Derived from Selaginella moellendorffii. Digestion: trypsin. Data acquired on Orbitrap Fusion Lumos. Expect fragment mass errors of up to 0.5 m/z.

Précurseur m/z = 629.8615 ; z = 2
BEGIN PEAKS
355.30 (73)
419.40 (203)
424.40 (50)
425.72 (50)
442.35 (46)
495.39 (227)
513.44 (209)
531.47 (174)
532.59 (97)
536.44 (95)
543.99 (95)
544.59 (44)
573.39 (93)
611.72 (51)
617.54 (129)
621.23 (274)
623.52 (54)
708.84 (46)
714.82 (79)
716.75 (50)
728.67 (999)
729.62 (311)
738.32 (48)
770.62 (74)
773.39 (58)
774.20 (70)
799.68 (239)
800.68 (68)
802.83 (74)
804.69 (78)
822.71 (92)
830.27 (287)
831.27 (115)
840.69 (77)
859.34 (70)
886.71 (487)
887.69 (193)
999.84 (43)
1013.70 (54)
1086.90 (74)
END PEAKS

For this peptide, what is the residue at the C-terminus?
R = arginine.

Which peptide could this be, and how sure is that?
* TASISAPVLPFR: firm, 99%

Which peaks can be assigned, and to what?
728.67: y6+
886.71: y8+
729.62: y6+ iso1
621.23: precursor-H2O++
799.68: y7+
513.44: b6-H2O+
419.40: y3+
887.69: y8+ iso1
531.47: b6+
543.99: y10++
822.71: b9-H2O+
840.69: b9+
1086.90: y10+
355.30: b4-H2O+
800.68: y7+ iso1
442.35: b5-H2O+
999.84: y9+

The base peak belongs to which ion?
m/z 728.67, ion y6+, the last 6 residues (PVLPFR), charge 1+.

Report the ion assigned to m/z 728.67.
Ion: y6+. m/z: 728.67. Corresponds to the last 6 residues (PVLPFR), charge 1+.